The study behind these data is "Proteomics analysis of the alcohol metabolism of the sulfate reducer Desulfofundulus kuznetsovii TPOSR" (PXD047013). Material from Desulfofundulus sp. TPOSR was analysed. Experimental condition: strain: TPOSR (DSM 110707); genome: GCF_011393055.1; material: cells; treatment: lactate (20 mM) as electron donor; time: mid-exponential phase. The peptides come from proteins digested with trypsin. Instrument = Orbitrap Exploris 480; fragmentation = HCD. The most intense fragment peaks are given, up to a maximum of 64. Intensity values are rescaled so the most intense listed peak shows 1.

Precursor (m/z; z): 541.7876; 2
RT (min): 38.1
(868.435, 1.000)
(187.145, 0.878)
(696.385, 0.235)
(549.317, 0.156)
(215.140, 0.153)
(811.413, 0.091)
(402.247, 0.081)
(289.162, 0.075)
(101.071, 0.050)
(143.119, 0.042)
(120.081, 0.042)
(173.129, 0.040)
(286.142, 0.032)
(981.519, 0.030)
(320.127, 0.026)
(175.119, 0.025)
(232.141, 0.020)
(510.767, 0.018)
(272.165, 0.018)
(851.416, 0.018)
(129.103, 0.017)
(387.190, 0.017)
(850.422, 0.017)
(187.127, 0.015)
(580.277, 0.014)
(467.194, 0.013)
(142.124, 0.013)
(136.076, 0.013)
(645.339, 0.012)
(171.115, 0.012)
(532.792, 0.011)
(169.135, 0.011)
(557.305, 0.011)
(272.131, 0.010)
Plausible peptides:
1. TLGDFFLGGR (99%)
Mods: none; Elemental formula: C50H75N13O14; Theoretical neutral mass: 1081.5556 Da; Share of listed intensity explained: 92%; Backbone bonds with an ion: 9 of 9; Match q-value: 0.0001; Source protein: Solute:Na+ symporter, SSS family (SAMN02745219_02828, A0A1M6KAJ2); Position in protein: 26-35; Measured neutral mass: 1081.561 Da; Stretches of unproven order: none
Matched peaks: 175.119 -> y1 +R, 232.141 -> y2 +G, 289.162 -> y3 +G, 402.247 -> y4 +L, 549.317 -> y5 +F, 696.385 -> y6 +F, 811.413 -> y7 +D, 868.435 -> y8 +G, 981.519 -> y9 +L, 215.140 -> b2 +TL, 387.190 -> b4 +GD, 850.422 -> y8-H2O, 187.145 -> a2, 143.119 -> internal-LG-CO, 171.115 -> internal-LG, 286.142 -> internal-LGD, 320.127 -> internal-GDF, 467.194 -> internal-GDFF, 120.081 -> imm(F)